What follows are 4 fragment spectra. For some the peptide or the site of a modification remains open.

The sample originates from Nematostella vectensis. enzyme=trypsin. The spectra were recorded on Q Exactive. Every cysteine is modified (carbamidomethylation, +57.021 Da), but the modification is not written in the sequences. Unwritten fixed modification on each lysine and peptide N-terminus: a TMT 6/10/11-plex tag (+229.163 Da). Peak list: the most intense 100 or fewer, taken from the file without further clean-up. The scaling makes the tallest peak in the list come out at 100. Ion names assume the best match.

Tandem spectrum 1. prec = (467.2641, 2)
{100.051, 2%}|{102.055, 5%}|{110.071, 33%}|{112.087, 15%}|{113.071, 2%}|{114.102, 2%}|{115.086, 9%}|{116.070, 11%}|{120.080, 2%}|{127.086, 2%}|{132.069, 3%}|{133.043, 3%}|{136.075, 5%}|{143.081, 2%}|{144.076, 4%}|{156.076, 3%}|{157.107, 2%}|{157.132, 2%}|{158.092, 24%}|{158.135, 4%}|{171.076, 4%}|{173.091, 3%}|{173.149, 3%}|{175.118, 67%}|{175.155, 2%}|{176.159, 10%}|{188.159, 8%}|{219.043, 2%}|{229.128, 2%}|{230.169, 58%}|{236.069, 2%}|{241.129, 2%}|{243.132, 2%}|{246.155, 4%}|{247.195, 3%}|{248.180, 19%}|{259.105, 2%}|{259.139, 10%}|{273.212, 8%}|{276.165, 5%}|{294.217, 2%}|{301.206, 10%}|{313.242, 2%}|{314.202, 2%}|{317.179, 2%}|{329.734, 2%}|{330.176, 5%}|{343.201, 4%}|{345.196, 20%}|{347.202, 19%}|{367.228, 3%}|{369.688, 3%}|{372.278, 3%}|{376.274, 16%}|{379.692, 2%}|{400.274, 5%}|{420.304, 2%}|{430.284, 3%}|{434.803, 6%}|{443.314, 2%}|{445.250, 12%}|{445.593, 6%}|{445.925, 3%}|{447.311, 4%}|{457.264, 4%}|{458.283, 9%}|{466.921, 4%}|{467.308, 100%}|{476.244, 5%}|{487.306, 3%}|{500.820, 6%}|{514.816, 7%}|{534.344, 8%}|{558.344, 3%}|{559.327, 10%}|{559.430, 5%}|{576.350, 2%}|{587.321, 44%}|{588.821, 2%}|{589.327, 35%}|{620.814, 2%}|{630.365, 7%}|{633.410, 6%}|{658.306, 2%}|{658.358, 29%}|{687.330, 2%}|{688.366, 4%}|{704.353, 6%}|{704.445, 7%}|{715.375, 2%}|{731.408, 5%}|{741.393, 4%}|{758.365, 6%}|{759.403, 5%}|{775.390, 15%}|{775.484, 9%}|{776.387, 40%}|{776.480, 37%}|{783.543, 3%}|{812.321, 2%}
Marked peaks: no assignments
Leading candidate: unidentified

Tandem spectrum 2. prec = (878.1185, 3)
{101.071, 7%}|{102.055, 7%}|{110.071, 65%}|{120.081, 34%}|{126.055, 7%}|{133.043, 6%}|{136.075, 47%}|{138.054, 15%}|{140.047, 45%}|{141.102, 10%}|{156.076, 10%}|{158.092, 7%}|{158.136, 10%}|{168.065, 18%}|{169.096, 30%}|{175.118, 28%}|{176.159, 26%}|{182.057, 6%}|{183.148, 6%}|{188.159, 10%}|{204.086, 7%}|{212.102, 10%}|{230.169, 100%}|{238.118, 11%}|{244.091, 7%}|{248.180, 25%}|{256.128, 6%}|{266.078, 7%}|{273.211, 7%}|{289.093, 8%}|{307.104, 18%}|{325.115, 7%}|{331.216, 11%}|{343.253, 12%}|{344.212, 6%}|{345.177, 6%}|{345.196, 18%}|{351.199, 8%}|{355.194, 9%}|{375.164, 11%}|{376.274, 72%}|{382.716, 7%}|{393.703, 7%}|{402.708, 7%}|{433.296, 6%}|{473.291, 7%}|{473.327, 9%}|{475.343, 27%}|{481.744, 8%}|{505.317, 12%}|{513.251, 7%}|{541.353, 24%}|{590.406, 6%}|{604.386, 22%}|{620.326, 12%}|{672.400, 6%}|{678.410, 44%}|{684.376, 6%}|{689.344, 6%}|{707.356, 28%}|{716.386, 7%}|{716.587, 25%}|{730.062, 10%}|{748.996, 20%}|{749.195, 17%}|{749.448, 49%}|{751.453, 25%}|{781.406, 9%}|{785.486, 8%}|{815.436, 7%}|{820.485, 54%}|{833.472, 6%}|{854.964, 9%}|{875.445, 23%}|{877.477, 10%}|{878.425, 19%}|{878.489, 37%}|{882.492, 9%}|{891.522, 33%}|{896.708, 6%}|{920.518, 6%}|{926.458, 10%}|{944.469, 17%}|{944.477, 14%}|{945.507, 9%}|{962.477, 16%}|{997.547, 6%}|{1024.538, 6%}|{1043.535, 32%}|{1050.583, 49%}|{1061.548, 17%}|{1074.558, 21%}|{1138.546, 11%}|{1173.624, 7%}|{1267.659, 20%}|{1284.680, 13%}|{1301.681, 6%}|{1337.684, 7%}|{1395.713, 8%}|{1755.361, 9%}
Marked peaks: 376.274 -> y1+ +K; 475.343 -> y2+ +V; 604.386 -> y3+ +E; 751.453 -> y4+ +F; 882.492 -> y5+ +M; 1050.583 -> y7+ +PA; 1337.684 -> y10+ +GTE; 473.291 -> b3+ +GSV; 620.326 -> b4+ +M(+15.99); 707.356 -> b5+ +S; 875.445 -> b7+ +PA; 962.477 -> b8+ +S; 1061.548 -> b9+ +V; 689.344 -> b5-H2O+; 944.469 -> b8-H2O+; 997.547 -> b9-CH4SO+; 1043.535 -> b9-H2O+; 238.118 -> internal SPA-H2O; 256.128 -> internal SPA; 355.194 -> internal PASV; 102.055 -> imm. E; 120.081 -> imm. F; 136.075 -> imm. Y; 230.169 -> whole tag
Leading candidate: GSVM(+15.99)SPASVYAGTEPAMFEVK - confident

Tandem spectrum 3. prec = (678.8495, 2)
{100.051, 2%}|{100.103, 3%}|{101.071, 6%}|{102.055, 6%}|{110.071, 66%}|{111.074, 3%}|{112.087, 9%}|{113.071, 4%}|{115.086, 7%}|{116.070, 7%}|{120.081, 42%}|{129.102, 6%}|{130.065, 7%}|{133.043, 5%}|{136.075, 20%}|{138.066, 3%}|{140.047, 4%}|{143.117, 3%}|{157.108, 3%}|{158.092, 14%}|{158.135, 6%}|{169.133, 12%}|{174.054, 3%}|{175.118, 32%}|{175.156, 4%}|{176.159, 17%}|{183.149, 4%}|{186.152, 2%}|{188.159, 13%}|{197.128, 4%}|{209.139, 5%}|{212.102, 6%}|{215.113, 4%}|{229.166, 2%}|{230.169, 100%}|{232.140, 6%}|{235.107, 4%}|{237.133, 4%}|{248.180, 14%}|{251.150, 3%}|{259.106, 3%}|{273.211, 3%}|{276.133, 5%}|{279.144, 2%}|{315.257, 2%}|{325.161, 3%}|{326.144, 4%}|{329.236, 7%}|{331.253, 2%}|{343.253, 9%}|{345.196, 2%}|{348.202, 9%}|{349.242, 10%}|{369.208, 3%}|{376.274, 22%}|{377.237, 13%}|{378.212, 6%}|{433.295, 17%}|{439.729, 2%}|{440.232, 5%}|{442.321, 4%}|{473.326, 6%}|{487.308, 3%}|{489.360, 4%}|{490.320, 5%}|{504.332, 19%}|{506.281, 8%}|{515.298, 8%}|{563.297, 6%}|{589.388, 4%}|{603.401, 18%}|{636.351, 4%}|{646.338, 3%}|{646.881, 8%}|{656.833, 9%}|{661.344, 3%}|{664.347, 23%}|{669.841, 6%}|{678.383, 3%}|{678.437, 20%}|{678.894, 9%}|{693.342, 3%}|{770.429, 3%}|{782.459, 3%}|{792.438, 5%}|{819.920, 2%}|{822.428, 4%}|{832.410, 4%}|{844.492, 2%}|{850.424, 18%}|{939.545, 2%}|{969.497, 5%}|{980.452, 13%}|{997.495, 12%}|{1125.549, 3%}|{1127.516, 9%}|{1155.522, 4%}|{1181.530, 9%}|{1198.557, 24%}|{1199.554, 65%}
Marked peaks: 175.118 -> y1+ +R; 232.140 -> y2+ +G; 693.342 -> y5+ +WFQ; 980.452 -> y8+ +EGT; 377.237 -> b1+ +F; 506.281 -> b2+ +E; 563.297 -> b3+ +G; 664.347 -> b4+ +T; 850.424 -> b5+ +W; 997.495 -> b6+ +F; 1125.549 -> b7+ +Q; 157.108 -> y1-H2O+; 158.092 -> y1-NH3+; 215.113 -> y2-NH3+; 646.338 -> b4-H2O+; 832.410 -> b5-H2O+; 349.242 -> a1+; 636.351 -> a4+; 822.428 -> a5+; 969.497 -> a6+; 669.841 -> precursor-H2O++; 101.071 -> imm. Q; 102.055 -> imm. E; 112.087 -> imm. R-NH3; 120.081 -> imm. F; 230.169 -> whole tag
Leading candidate: FEGTWFQGR - fairly confident

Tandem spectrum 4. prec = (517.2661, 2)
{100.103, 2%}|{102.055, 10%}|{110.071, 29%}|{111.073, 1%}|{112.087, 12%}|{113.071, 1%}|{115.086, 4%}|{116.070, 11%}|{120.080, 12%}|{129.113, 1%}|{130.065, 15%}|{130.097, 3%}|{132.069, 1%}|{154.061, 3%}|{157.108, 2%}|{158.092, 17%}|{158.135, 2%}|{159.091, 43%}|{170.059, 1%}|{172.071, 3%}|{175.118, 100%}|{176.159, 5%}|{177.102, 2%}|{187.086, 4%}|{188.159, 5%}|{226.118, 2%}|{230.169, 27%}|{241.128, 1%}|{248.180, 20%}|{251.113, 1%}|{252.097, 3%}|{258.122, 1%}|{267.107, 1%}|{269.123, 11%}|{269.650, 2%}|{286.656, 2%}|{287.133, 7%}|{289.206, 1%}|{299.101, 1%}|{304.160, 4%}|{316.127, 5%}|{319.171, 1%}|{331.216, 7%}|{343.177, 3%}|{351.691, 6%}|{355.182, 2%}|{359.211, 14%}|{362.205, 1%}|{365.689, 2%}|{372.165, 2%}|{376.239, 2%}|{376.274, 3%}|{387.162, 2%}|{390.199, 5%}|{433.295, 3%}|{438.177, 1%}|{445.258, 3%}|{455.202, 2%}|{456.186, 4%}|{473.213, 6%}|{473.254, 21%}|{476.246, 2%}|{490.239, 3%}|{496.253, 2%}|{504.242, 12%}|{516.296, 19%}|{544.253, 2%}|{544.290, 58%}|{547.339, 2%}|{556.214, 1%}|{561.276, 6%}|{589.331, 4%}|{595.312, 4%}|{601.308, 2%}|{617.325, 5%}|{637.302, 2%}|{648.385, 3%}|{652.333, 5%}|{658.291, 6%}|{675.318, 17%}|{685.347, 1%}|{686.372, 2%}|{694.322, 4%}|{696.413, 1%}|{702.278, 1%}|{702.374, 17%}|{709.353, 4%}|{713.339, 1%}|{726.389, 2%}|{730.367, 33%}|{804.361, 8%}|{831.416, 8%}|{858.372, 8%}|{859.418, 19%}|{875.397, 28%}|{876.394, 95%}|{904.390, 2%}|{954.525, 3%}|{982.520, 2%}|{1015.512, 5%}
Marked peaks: no assignments
Leading candidate: unidentified